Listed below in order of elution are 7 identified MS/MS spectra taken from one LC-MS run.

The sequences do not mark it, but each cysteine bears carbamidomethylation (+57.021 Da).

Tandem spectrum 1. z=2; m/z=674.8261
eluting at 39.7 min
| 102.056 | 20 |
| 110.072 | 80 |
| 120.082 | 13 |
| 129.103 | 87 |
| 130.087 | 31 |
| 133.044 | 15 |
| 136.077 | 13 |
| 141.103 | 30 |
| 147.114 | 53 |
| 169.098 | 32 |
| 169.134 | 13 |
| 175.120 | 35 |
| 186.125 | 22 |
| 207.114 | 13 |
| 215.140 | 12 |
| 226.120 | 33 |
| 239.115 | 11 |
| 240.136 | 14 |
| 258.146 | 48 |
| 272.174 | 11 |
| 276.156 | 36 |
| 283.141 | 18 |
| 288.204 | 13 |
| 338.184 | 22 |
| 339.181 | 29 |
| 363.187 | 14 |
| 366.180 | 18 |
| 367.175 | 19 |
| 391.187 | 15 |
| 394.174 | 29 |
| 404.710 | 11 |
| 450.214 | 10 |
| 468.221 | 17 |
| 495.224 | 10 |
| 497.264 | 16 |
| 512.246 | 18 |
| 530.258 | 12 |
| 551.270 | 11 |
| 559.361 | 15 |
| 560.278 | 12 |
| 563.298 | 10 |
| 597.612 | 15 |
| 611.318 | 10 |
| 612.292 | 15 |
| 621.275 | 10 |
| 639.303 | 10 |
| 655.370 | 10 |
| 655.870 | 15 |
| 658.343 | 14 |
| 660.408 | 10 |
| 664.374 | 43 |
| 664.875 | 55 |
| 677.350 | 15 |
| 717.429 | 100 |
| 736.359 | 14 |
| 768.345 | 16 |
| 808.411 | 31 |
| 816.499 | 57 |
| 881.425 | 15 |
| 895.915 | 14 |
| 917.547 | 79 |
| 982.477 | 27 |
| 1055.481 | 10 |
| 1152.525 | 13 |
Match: GTAHTLFTEDEK - 0.99
What each peak is: 102.056 immonium E, 110.072 immonium H, 120.082 immonium F, 129.103 y1-H2O, 130.087 y1-NH3, 147.114 y1, 258.146 y2-H2O, 276.156 y2, 339.181 a4, 367.175 b4, 391.187 y3, 450.214 b5-H2O, 468.221 b5, 551.270 y9-H2O^2, 560.278 y9^2, 563.298 b6-H2O, 621.275 y5, 768.345 y6, 881.425 y7, 982.477 y8, 1055.481 b10-H2O

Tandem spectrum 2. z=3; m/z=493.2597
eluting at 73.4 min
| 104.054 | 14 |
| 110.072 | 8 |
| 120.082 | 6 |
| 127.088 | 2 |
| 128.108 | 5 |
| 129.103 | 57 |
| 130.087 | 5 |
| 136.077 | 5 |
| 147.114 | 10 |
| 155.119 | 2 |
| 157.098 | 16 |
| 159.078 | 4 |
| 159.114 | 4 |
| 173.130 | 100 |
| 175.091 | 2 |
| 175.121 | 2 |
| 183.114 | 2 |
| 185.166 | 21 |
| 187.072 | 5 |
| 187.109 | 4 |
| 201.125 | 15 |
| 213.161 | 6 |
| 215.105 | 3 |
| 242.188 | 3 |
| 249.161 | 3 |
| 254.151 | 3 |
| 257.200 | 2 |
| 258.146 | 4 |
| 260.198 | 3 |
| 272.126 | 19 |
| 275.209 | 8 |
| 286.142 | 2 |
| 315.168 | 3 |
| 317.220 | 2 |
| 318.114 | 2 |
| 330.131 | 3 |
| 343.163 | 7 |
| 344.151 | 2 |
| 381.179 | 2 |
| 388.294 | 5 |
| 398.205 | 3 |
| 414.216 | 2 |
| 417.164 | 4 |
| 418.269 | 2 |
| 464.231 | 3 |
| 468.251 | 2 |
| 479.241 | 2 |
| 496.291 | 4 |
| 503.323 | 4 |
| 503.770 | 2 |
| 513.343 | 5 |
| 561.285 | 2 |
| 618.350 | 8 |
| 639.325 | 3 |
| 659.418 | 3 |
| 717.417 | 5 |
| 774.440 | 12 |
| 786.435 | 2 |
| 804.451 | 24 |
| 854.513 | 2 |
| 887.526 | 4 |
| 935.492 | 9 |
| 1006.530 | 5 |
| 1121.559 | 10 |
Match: SLGVDAMSVDDLKK - 0.99
What each peak is: 104.054 immonium M, 129.103 y1-H2O, 130.087 y1-NH3, 147.114 y1, 157.098 internal GV, 159.078 internal DA-CO, 159.114 internal SV-CO, 173.130 a2, 183.114 b2-H2O, 187.072 internal DA, 187.109 internal SV, 201.125 b2, 215.105 internal VD, 242.188 internal LK, 257.200 y2-H2O, 258.146 b3, 272.126 internal GVD, 275.209 y2, 286.142 internal VDA, 318.114 internal DAM, 330.131 internal VDD, 343.163 internal GVDA, 388.294 y3, 417.164 internal SVDD, 468.251 y8^2, 503.323 y4, 503.770 y9^2, 561.285 y10^2, 618.350 y5, 639.325 y12^2, 717.417 y6, 786.435 y7-H2O, 804.451 y7, 935.492 y8, 1006.530 y9, 1121.559 y10
Further peaks fit a co-eluting peptide: VLDGALTGLK, charge 2, m/z 493.80; its peaks: 213.161 b2, 260.198 y2, 317.220 y3, 418.269 y4, 774.440 y8, 887.526 y9

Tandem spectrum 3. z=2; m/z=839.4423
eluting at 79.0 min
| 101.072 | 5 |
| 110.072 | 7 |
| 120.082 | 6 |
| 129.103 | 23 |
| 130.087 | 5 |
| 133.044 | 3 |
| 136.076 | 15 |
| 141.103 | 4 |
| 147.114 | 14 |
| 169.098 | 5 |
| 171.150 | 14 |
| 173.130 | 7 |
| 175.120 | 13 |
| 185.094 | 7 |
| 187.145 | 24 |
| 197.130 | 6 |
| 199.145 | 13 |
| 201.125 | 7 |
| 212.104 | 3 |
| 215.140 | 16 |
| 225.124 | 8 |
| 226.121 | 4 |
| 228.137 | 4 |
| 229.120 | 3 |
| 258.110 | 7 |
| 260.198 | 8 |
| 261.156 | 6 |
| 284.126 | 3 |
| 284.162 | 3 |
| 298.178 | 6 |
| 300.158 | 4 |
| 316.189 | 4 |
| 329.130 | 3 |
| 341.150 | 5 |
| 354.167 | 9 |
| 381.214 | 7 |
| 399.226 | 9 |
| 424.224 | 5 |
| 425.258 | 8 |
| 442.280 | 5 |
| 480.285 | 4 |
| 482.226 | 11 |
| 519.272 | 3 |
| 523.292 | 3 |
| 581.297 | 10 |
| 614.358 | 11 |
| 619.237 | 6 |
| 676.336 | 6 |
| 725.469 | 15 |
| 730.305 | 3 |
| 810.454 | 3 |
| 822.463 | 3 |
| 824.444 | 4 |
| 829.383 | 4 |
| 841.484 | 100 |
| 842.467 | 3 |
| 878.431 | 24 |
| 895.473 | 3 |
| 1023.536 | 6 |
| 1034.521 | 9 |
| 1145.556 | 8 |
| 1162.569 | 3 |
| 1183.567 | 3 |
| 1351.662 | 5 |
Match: TLTTVQGVPNEYDLK - 0.99
What each peak is: 101.072 immonium Q, 129.103 y1-H2O, 130.087 y1-NH3, 136.076 immonium Y, 147.114 y1, 187.145 a2, 197.130 b2-H2O, 215.140 b2, 260.198 y2, 298.178 b3-H2O, 316.189 b3, 341.150 internal PNE, 399.226 b4-H2O, 619.237 internal PNEYD, 878.431 y7, 1034.521 y9, 1145.556 y10-NH3
Further peaks fit a co-eluting peptide: VVEPACGAAMAVVYNK, charge 2, m/z 839.92; its peaks: 199.145 b2, 261.156 y2, 424.224 y3, 523.292 y4, 824.444 y7, 895.473 y8, 1023.536 y10, 1183.567 y11, 1351.662 y13

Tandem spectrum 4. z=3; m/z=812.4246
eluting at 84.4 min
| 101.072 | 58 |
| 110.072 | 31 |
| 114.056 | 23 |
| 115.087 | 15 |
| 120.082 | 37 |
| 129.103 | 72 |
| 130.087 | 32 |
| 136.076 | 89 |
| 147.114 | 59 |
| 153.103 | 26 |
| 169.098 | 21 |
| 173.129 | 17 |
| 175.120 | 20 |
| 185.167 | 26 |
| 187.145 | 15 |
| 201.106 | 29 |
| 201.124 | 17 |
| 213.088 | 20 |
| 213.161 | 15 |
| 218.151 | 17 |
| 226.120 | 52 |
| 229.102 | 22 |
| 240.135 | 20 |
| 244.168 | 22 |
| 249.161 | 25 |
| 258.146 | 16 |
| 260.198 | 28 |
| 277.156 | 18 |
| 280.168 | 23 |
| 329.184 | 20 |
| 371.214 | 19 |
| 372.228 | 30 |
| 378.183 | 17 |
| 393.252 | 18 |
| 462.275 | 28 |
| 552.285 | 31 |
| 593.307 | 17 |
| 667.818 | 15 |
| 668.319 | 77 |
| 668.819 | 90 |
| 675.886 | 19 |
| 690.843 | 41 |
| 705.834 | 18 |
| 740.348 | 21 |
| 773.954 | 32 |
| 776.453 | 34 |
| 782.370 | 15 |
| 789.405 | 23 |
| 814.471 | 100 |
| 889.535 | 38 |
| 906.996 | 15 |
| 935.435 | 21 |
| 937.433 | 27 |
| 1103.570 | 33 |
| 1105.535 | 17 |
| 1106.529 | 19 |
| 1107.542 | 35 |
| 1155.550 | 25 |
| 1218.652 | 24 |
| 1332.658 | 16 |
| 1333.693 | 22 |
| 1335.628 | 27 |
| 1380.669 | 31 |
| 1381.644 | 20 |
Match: VYRPLFIVDDNPDSETKGELK - 0.90
What each peak is: 120.082 immonium F, 129.103 y1-H2O, 130.087 y1-NH3, 136.076 immonium Y, 147.114 y1, 260.198 y2, 552.285 y10^2, 776.453 b6, 889.535 b7, 1103.570 y10, 1218.652 b10

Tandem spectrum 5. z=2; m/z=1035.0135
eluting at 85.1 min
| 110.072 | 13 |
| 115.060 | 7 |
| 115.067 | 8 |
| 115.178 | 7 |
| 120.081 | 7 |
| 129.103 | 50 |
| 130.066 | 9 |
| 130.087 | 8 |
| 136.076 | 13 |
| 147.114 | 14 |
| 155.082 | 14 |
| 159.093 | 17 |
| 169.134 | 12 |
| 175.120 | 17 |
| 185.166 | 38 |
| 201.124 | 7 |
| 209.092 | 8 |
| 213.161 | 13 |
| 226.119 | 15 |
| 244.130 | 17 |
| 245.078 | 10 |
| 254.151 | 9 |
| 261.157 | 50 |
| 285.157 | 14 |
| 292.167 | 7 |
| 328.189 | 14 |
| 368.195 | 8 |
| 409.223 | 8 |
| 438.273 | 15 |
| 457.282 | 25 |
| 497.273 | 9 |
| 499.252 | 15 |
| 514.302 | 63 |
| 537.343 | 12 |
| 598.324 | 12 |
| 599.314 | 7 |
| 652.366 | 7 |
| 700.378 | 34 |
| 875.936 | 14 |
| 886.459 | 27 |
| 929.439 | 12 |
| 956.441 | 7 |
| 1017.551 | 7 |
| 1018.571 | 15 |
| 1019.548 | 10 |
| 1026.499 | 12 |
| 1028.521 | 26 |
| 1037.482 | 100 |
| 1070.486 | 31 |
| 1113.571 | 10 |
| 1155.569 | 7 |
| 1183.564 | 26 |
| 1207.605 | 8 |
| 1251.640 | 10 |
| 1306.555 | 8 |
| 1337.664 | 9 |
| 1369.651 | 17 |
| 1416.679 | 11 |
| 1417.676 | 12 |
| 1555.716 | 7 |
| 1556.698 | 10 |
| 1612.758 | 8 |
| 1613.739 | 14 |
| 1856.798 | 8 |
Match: IVDESTSSHNIWWGPVNK - 0.99
What each peak is: 110.072 immonium H, 129.103 y1-H2O, 130.087 y1-NH3, 147.114 y1, 155.082 internal GP, 159.093 immonium W, 185.166 a2, 213.161 b2, 244.130 y2-NH3, 245.078 internal DE, 254.151 internal GPV, 261.157 y2, 328.189 b3, 368.195 internal GPVN, 457.282 y4, 497.273 y5-NH3, 514.302 y5, 700.378 y6, 886.459 y7, 956.441 b9, 1026.499 precursor-NH3^2, 1070.486 b10, 1113.571 y9, 1155.569 a11, 1183.564 b11, 1337.664 y11, 1369.651 b12, 1555.716 b13, 1612.758 b14

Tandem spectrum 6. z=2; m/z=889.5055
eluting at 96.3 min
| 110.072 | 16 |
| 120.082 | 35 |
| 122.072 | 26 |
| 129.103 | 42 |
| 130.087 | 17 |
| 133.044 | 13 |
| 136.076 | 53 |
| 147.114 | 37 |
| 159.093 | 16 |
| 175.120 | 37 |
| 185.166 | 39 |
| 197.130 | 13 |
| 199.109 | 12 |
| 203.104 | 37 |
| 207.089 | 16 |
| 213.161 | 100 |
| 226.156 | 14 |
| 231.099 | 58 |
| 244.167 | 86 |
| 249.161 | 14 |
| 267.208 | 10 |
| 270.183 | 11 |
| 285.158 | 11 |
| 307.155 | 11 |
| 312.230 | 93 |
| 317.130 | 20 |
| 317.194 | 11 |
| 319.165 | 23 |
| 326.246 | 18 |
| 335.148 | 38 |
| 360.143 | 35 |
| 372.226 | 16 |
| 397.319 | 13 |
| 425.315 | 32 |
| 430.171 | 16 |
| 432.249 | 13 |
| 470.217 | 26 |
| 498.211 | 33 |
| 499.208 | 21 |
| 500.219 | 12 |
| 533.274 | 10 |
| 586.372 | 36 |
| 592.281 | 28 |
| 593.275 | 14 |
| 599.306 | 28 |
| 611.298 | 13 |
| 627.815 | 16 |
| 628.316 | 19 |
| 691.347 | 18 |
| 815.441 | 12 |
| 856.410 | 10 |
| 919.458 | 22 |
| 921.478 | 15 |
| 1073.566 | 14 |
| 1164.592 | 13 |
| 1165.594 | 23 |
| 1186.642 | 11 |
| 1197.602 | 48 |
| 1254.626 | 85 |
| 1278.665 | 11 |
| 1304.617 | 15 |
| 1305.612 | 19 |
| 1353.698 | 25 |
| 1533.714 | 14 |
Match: VLVLVGPGNNGGDGLVAAR - 0.99
What each peak is: 175.120 y1, 185.166 a2, 213.161 b2, 270.183 internal LVG, 312.230 b3, 317.194 y3, 326.246 internal LVL, 397.319 a4, 425.315 b4, 586.372 y6, 599.306 y13^2, 627.815 y14^2, 628.316 y14^2 isotope, 815.441 y9, 1197.602 y13, 1254.626 y14, 1353.698 y15

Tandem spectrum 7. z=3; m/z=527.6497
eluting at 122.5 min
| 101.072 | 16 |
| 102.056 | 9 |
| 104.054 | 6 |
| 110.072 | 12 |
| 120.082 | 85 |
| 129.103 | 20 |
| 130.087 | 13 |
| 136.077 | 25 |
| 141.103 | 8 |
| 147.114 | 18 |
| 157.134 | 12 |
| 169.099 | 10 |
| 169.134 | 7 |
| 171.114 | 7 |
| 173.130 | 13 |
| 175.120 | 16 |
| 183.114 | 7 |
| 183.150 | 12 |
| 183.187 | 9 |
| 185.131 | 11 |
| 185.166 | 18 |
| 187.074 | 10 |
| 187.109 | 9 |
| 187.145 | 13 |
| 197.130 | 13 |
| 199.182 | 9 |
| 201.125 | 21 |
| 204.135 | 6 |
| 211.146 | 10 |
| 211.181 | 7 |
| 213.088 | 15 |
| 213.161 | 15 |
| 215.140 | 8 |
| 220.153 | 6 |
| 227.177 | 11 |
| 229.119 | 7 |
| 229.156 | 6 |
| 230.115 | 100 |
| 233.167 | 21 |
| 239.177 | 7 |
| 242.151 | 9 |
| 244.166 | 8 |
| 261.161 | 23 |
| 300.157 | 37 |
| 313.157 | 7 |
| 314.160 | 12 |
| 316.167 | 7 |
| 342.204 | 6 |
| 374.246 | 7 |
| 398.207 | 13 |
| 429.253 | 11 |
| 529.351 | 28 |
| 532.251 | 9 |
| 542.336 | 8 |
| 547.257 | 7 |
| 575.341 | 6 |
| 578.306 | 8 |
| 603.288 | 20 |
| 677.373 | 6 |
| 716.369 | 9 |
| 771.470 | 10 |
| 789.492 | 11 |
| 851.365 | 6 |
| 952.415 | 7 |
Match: LGALLDVQPVSEIVK - 0.90
What each peak is: 101.072 immonium Q, 102.056 immonium E, 129.103 y1-H2O, 130.087 y1-NH3, 147.114 y1, 171.114 b2, 229.156 y2-NH3, 242.151 b3, 575.341 y5, 771.470 y7

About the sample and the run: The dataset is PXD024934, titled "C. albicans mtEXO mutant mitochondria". The sample was taken from Candida albicans. The digesting enzyme was trypsin. Data were collected with HCD fragmentation on LTQ Orbitrap Elite.